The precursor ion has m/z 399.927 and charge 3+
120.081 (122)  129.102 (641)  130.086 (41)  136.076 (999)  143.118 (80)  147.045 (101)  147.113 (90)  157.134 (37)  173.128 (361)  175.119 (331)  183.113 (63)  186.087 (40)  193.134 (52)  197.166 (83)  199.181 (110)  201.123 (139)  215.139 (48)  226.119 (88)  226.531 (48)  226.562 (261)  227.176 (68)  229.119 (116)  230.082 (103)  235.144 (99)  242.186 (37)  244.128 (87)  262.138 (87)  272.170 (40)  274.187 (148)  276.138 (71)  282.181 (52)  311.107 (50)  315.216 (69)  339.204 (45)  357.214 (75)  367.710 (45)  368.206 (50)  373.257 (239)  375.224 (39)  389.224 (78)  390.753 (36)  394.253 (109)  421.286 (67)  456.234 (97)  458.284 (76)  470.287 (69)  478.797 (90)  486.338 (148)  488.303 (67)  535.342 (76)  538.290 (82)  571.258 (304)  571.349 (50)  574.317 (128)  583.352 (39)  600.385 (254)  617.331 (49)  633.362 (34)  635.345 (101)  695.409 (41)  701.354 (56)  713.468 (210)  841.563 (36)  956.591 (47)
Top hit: KIDKLNLVVR, probability 99%
Modified residues: none; Theoretical neutral mass: 1196.7605 Da; Share of listed intensity explained: 27%; Backbone bonds with an ion: 9 of 9; Organism: Fervidobacterium pennivorans; Order not shown by the fragments: none
Marked peaks:
y1: 175.119
b2: 242.186
y2: 274.187
b3-H2O: 339.204
b3: 357.214
y3: 373.257
precursor-NH3+++: 394.253
y7++: 421.286
y8-NH3++: 470.287
y8++: 478.797
y4: 486.338
y9++: 535.342
y5-NH3: 583.352
y5: 600.385
b6-NH3: 695.409
y6: 713.468
y7: 841.563
y8: 956.591

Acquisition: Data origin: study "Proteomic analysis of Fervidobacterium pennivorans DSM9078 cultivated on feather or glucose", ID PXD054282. The material is from Fervidobacterium pennivorans DSM 9078. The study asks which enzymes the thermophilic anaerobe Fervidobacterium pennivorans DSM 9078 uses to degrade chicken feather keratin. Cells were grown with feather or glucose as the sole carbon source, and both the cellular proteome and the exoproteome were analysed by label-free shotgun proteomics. Recorded for this sample: strain: DSM 9078; genome: CP003260. Protease used: trypsin. MS used: Orbitrap Exploris 480.